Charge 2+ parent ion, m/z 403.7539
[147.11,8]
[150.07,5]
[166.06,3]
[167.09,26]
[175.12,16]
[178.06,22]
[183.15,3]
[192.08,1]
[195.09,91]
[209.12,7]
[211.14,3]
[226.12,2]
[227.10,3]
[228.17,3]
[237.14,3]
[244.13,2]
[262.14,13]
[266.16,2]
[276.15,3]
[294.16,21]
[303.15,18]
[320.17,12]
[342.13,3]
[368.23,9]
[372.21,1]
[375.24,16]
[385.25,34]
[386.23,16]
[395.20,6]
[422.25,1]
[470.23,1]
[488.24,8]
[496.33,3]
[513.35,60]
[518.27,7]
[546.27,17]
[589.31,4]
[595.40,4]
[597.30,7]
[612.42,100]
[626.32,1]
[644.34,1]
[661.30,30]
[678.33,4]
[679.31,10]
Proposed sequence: GHVKPIR (99%)
Backbone bonds with an ion: 5 of 6 | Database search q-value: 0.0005 | Residues whose order the peaks leave open: P5-I6
Fragment ions: y1 +R at 175.12, y3 +PI at 385.25, y4 +K at 513.35, y5 +V at 612.42, y6^2+ +H at 375.24, b2 +GH at 195.09, b3 +V at 294.16, b4 +K at 422.25, y3-17 at 368.23, y4-17 at 496.33, y5-17 at 595.40, b3-18 at 276.15, a2 at 167.09, a3 at 266.16, PI-28 internal at 183.15, PI internal at 211.14, VK internal at 228.17, HV internal at 237.14

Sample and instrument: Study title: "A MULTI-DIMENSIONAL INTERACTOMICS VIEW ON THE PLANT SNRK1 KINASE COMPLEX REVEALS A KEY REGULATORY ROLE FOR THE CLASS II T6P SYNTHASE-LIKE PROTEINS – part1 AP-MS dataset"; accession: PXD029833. Material from Arabidopsis thaliana was analysed. Protein digestion was performed with trypsin.